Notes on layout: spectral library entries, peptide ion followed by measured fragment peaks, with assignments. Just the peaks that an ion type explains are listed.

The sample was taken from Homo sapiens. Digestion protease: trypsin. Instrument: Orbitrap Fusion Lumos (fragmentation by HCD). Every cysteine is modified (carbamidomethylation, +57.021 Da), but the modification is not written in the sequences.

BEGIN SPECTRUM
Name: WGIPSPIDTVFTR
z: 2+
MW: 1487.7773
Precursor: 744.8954
# MZ,Abund,Annotation
120.08,3179,Imm-F
157.10,1432,int(PS-CO)
159.09,2372,Imm-W
167.08,639,int(PS-H2O)
173.13,604,int(TV-CO)
175.12,2791,y1
183.15,2175,int(IP-CO)
185.09,1823,int(PS)
201.12,759,int(TV)
211.14,1207,int(IP)
244.11,7090,b2
326.17,652,int(PID)
357.19,743,b3
474.76,4187,y8 2+
518.28,1099,y9 2+
566.80,1147,y10 2+
623.35,6045,y5
738.38,6406,y6
851.46,1356,y7
948.51,4207,y8
1035.55,1707,y9
1132.60,10000,y10
END SPECTRUM
ID confidence: firm

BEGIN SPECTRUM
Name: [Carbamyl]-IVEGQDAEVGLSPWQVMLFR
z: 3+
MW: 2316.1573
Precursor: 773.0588
# MZ,Abund,Annotation
120.08,6685,Imm-F
129.10,9052,a1
157.10,7275,b1
159.09,2668,Imm-W
173.13,1551,int(LS-CO)
175.12,5417,y1
183.11,1441,int(LS-H2O)
185.09,1903,int(SP)
201.12,2500,int(LS)
228.13,1976,int(QV)
229.12,2467,int(VE)
244.09,1331,int(QD)
256.17,3161,b2
286.14,1366,int(VEG)
322.19,1863,y2
435.27,1556,y3
538.79,1738,y8 2+
566.31,1832,y4
665.38,3074,y5
793.44,3497,y6
979.51,1926,y7
1076.57,10000,y8
1163.60,5704,y9
1333.70,4144,y11
1432.78,1736,y12
END SPECTRUM
ID confidence: good